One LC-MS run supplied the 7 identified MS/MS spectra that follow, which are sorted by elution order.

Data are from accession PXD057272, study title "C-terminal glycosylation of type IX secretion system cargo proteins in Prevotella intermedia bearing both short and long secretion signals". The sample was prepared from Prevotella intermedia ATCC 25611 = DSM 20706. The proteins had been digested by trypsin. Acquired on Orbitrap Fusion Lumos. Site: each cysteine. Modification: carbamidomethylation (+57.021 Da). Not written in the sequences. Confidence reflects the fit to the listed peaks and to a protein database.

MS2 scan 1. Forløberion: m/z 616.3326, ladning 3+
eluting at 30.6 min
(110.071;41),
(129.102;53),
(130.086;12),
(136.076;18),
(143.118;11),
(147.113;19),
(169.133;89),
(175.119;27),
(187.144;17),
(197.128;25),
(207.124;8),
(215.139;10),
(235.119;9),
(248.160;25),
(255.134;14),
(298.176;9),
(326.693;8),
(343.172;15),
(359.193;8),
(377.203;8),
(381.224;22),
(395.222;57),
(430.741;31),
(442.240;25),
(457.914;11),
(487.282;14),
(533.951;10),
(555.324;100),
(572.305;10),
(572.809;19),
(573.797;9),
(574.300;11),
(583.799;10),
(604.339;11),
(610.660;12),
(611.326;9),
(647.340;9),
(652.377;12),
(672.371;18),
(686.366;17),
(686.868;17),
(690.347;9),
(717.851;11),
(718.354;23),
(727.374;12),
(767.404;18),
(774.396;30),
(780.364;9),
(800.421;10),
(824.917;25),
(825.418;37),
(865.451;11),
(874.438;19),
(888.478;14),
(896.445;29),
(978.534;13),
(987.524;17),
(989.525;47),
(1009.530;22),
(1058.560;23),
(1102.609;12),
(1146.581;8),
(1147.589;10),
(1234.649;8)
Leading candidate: RADVLPHALFNHVETK 99%
Fragment ions: 110.07 -> H immonium; 129.10 -> y1-H2O; 130.09 -> y1-NH3; 147.11 -> y1; 248.16 -> y2; 326.69 -> b6(2+); 343.17 -> b3; 359.19 -> y3-H2O; 377.20 -> y3; 395.22 -> b7(2+); 430.74 -> b8(2+); 442.24 -> b4; 487.28 -> b9(2+); 555.32 -> b5; 610.66 -> p-NH3(3+); 652.38 -> b6; 686.37 -> b12(2+); 686.87 -> b12(2+) 13C; 727.37 -> y6; 800.42 -> b14(2+); 874.44 -> y7; 987.52 -> y8; 1058.56 -> y9; 1102.61 -> b10-H2O

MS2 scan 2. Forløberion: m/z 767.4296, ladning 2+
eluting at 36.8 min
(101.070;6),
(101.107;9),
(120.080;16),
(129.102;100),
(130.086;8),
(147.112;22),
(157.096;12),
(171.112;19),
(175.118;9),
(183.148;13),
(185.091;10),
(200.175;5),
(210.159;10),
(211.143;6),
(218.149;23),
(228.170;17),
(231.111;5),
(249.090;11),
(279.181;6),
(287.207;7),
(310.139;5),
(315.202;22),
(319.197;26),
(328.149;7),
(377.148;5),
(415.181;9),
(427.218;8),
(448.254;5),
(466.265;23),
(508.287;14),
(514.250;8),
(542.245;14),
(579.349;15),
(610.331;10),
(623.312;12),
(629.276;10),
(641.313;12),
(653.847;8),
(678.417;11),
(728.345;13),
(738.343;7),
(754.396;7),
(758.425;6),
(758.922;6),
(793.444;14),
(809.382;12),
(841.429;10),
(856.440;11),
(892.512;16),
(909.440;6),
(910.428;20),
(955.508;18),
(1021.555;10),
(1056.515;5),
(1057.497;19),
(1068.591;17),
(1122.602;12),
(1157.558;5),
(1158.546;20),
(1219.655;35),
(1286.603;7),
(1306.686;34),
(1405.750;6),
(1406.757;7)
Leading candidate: KVSPTEVDVIFTAK 99%
Fragment ions: 101.11 -> a1; 120.08 -> F immonium; 129.10 -> y1-H2O; 130.09 -> y1-NH3; 147.11 -> y1; 157.10 -> internal SP-CO; 185.09 -> internal SP; 200.18 -> a2; 210.16 -> b2-H2O; 211.14 -> b2-NH3; 218.15 -> y2; 228.17 -> b2; 287.21 -> a3; 310.14 -> internal PTE-H2O; 315.20 -> b3; 319.20 -> y3; 328.15 -> internal PTE; 415.18 -> internal SPTE; 427.22 -> internal PTEV; 448.25 -> y4-H2O; 466.27 -> y4; 542.25 -> internal PTEVD; 579.35 -> y5; 610.33 -> y11(2+); 641.31 -> internal PTEVDV; 653.85 -> y12(2+); 678.42 -> y6; 758.43 -> p-H2O(2+); 758.92 -> p-NH3(2+); 793.44 -> y7; 856.44 -> b8; 892.51 -> y8; 955.51 -> b9; 1021.56 -> y9; 1068.59 -> b10; 1122.60 -> y10; 1219.66 -> y11; 1306.69 -> y12; 1405.75 -> y13; 1406.76 -> y13 13C
Another precursor seems to contribute: M[Oxidation]TQTFTANDFSVR/2 at m/z 767.35, with 175.12 -> y1; 249.09 -> b2; 377.15 -> b3; 508.29 -> y4; 623.31 -> y5; 909.44 -> y8; 1056.52 -> y9; 1157.56 -> y10

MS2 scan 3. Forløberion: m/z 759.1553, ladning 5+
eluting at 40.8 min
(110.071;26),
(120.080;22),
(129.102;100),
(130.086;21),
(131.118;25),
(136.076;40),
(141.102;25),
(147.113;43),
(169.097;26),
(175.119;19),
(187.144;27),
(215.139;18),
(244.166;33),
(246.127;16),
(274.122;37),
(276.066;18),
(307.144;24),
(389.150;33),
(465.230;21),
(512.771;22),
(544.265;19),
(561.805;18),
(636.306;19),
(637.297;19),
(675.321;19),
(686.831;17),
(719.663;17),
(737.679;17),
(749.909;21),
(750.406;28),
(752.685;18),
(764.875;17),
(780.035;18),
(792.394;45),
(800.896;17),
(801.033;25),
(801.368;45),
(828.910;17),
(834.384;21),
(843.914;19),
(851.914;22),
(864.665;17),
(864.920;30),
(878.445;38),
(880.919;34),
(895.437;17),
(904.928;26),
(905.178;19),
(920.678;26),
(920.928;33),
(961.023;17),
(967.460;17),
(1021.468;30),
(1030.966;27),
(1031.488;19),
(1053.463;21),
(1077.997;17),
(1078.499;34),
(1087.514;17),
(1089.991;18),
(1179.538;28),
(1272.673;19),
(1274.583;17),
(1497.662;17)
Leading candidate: ICDLAEKYDALVM[Oxidation]VDESHSAGVVGETGHGVSELCK 90%
Source protein: 2-amino-3-ketobutyrate coenzyme A ligase (kbl, A0A2G9II59)
Fragment ions: 110.07 -> H immonium; 129.10 -> y1-H2O; 130.09 -> y1-NH3; 136.08 -> Y immonium; 147.11 -> y1; 246.13 -> a2; 274.12 -> b2; 307.14 -> y2; 389.15 -> b3; 465.23 -> y8(2+); 544.27 -> y10(2+); 636.31 -> y5; 637.30 -> y12(2+); 686.83 -> y13(2+); 764.88 -> y15(2+); 792.39 -> y7; 801.03 -> y23(3+); 801.37 -> y23(3+) 13C; 843.91 -> y17(2+); 895.44 -> y26(3+); 1078.00 -> y21(2+); 1078.50 -> y21(2+) 13C; 1087.51 -> y10; 1179.54 -> b10

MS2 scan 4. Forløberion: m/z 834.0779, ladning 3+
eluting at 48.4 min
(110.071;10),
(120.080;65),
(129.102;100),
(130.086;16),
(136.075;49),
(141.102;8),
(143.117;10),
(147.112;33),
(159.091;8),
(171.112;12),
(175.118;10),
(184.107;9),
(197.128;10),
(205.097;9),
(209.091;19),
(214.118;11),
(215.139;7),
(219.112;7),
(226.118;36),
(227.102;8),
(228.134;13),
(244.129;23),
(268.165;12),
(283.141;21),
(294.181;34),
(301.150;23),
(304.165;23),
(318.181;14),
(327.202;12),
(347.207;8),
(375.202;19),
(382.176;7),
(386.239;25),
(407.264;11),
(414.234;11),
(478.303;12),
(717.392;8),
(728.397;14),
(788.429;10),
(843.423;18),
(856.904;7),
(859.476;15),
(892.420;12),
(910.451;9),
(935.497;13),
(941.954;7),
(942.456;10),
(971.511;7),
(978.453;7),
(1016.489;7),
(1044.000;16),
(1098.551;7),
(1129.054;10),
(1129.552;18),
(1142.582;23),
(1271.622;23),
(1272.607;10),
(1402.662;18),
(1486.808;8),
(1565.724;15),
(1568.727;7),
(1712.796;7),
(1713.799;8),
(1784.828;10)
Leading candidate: DKGIGFVAFYMEGNKDSYALFK 99%
Fragment ions: 120.08 -> F immonium; 129.10 -> y1-H2O; 130.09 -> y1-NH3; 136.08 -> Y immonium; 143.12 -> internal GI-CO; 147.11 -> y1; 171.11 -> internal GI; 205.10 -> internal GF; 219.11 -> internal AF; 226.12 -> b2-H2O; 227.10 -> b2-NH3; 228.13 -> internal GIG; 244.13 -> b2; 283.14 -> b3-H2O; 294.18 -> y2; 301.15 -> b3; 304.17 -> internal GFV; 318.18 -> internal IGF; 375.20 -> internal GIGF; 382.18 -> internal AFY; 386.24 -> a4; 407.26 -> y3; 414.23 -> b4; 478.30 -> y4; 717.39 -> b7; 728.40 -> y6; 788.43 -> b8; 843.42 -> y7; 856.90 -> y14(2+); 892.42 -> y15(2+); 935.50 -> b9; 941.95 -> y16(2+); 942.46 -> y16(2+) 13C; 971.51 -> y8; 1044.00 -> y18(2+); 1098.55 -> b10; 1129.05 -> y20(2+); 1129.55 -> y20(2+) 13C; 1142.58 -> y10; 1271.62 -> y11; 1402.66 -> y12; 1565.72 -> y13; 1712.80 -> y14; 1713.80 -> y14 13C

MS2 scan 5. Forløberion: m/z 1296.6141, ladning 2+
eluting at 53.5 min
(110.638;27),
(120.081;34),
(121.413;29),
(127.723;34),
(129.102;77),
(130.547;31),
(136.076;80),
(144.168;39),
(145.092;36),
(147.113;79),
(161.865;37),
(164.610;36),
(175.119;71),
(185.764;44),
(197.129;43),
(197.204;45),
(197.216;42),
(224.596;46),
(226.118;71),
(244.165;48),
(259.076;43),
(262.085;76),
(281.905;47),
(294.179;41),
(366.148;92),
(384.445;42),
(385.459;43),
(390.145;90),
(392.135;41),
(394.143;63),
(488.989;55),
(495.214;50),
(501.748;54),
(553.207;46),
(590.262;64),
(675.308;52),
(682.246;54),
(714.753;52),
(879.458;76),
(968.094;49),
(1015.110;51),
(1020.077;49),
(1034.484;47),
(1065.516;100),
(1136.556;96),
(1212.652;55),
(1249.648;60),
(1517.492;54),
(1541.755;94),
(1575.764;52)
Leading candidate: M[Oxidation]NQYEQEIYKLAGESFNISSPK 90%
Source protein: DNA polymerase I (polA, A0A2D3NCB3)
Fragment ions: 120.08 -> F immonium; 129.10 -> y1-H2O; 136.08 -> Y immonium; 147.11 -> y1; 244.17 -> y2; 262.09 -> b2; 390.15 -> b3; 553.21 -> b4; 682.25 -> b5; 879.46 -> y8; 1065.52 -> y10; 1136.56 -> y11; 1249.65 -> y12

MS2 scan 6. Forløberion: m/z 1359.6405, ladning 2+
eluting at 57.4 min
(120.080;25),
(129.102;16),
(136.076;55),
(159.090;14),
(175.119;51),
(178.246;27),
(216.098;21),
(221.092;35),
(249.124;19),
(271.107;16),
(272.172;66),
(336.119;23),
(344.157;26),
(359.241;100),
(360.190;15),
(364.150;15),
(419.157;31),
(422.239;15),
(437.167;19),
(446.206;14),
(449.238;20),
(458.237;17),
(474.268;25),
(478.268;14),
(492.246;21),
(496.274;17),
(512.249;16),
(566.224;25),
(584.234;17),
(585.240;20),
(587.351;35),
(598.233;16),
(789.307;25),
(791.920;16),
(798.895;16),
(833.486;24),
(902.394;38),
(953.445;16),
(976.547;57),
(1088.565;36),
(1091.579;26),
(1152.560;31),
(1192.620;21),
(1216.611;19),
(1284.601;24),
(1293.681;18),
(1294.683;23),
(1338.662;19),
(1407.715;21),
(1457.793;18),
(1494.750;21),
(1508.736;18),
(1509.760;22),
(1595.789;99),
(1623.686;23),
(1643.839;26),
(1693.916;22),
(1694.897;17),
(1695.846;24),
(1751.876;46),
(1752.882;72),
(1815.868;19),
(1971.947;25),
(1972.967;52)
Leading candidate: GYDTFYGYGISTNTTDEFVIDLAR 90%
Fragment ions: 120.08 -> F immonium; 136.08 -> Y immonium; 175.12 -> y1; 221.09 -> b2; 336.12 -> b3; 359.24 -> y3; 364.15 -> internal DTF; 419.16 -> b4-H2O; 437.17 -> b4; 474.27 -> y4; 566.22 -> b5-H2O; 584.23 -> b5; 587.35 -> y5; 833.49 -> y7; 1494.75 -> y13; 1623.69 -> b15-H2O; 1751.88 -> y16; 1752.88 -> y16 13C; 1971.95 -> y18

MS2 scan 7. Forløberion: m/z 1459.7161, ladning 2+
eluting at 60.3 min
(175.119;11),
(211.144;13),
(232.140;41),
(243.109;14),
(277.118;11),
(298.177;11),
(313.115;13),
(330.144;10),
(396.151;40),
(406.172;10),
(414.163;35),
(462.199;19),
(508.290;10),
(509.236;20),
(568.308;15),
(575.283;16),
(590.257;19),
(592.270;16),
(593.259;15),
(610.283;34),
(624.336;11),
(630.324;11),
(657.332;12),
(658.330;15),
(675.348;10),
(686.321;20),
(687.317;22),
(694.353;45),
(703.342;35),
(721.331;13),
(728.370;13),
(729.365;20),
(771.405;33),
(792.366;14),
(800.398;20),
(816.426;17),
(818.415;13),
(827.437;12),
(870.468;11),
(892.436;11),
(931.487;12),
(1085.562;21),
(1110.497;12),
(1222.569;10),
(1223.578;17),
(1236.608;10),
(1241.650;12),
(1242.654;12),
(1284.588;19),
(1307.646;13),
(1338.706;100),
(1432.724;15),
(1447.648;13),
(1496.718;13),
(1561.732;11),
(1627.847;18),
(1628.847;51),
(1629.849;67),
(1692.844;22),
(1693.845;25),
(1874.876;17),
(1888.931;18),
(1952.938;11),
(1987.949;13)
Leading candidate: FEQAGLTAILGCGFDPGVSQVFTAYAAK 90%
Fragment ions: 277.12 -> b2; 568.31 -> internal PGVSQV; 624.34 -> y6; 771.41 -> y7; 800.40 -> b8-H2O; 870.47 -> y8; 931.49 -> b9; 1085.56 -> y10; 1241.65 -> y12; 1242.65 -> y12 13C; 1338.71 -> y13; 1874.88 -> y18; 1987.95 -> y19